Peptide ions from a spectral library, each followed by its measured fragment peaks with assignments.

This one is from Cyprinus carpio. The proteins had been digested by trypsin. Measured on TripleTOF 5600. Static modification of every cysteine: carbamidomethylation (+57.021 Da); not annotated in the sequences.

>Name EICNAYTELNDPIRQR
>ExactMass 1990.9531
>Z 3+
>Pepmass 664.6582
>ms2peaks
113.032 ... 4
129.064 ... 11
129.102 ... 5
131.117 ... 4
133.045 ... 19
136.076 ... 11 imm Y
175.117 ... 7 y1
197.132 ... 11
215.138 ... 39 a2
225.123 ... 11 b2-H2O
230.061 ... 9
231.100 ... 8
243.134 ... 8 b2
275.083 ... 16 internal-CN
294.140 ... 7
303.178 ... 7 y2
326.698 ... 7 y5-NH3 2+
335.212 ... 50 y5 2+
346.119 ... 20 internal-CNA
357.167 ... 7
363.159 ... 7
385.155 ... 25 b3-H2O
392.721 ... 7 y6 2+
403.174 ... 8
454.188 ... 9
464.161 ... 17
481.182 ... 8
499.194 ... 10 b4-H2O
506.291 ... 19 y8 2+
513.309 ... 17
570.235 ... 26 b5-H2O
570.814 ... 12 y9 2+
573.252 ... 8
578.272 ... 7
621.335 ... 49 y10 2+
627.405 ... 11
652.393 ... 22 y5-NH3
669.417 ... 100 y5
702.868 ... 65 y11 2+
736.314 ... 7
738.381 ... 37 y12 2+
767.404 ... 11 y6-NH3
786.897 ... 8 y13-NH3 2+
795.404 ... 65 y13 2+
838.451 ... 8
866.438 ... 5
866.914 ... 12 y14-NH3 2+
875.412 ... 100 y14 2+
875.930 ... 14
880.906 ... 9
881.465 ... 12 y7-NH3
921.419 ... 8
962.437 ... 5
994.538 ... 12 y8-NH3
1011.568 ... 4 y8
1044.557 ... 5
1067.556 ... 4
1083.546 ... 4
1085.545 ... 4
1123.533 ... 4
1123.606 ... 4
1170.563 ... 7
1224.652 ... 7 y10-NH3
1387.667 ... 4
How sure: very high